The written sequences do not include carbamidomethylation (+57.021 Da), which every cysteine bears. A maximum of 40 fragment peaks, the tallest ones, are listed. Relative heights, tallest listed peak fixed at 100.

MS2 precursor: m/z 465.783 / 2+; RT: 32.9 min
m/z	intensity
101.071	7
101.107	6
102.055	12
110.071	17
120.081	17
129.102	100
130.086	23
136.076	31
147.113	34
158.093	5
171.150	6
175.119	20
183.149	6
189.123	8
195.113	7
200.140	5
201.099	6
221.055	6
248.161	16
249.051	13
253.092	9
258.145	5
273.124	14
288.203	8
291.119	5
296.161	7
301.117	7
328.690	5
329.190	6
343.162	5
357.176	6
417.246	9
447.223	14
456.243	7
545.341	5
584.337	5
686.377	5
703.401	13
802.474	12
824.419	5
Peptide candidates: {"KVQDLVTK": "95%"}
Mods: none; Molecular formula: C41H75N11O13; Theoretical neutral mass: 929.5546 Da; Explained intensity: 48%; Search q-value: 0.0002; Organism: Bombyx mori; Measured neutral mass: 929.551 Da
Matched peaks: y1 = 147.113, y2 = 248.161, y6 = 703.401, y7 = 802.474, b5 = 584.337, y1-H2O = 129.102, y1-NH3 = 130.086, y6-NH3 = 686.377, a1 = 101.107, int. VQD = 343.162, int. QDL = 357.176, int. VQDL = 456.243, Q immonium = 101.071

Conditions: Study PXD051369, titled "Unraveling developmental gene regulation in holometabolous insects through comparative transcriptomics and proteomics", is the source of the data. Organism of origin: Bombyx mori. Recorded for this sample: material: whole animal; time: egg, freshly laid (white); stage: egg. Proteolytic enzyme: trypsin. MS instrument: Orbitrap Exploris 480 | fragmentation: HCD.